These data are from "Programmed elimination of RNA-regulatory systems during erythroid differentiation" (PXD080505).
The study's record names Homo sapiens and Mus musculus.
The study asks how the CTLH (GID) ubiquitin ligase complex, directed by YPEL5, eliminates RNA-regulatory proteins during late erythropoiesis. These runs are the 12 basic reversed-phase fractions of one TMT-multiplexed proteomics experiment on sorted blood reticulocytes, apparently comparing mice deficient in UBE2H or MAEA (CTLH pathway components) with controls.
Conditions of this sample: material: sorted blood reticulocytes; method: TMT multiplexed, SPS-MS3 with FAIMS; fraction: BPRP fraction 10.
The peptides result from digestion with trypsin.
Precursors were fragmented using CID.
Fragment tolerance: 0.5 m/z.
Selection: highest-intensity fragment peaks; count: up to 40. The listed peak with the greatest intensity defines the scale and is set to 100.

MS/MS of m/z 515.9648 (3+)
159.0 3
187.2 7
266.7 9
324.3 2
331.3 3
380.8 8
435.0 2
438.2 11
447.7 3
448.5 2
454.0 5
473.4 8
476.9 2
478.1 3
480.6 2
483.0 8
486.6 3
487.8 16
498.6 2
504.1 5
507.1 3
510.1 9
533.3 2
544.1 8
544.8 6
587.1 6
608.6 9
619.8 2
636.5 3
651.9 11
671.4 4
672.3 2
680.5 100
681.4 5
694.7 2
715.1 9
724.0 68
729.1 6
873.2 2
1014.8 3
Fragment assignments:
* 680.5 = y10 2+
* 724.0 = y11 2+
* 487.8 = y6 2+
* 651.9 = y9 2+
* 438.2 = y5 2+
* 715.1 = y11-H2O 2+
* 266.7 = y2 2+
* 608.6 = y8 2+
* 510.1 = prec-H2O 3+
* 380.8 = y4 2+
* 544.1 = y7 2+
* 483.0 = y11 3+
* 187.2 = b2
* 671.4 = b7
* 331.3 = b4
* 672.3 = b7 isotope
* 324.3 = y3 2+
Assignment: VSGSQIVDIDK(tmt)R
Match probability: 0.99
Theoretical neutral mass: 1544.8725 Da | Bond coverage: 10 of 11 | Species: Homo sapiens | Measured neutral mass: 1544.873 Da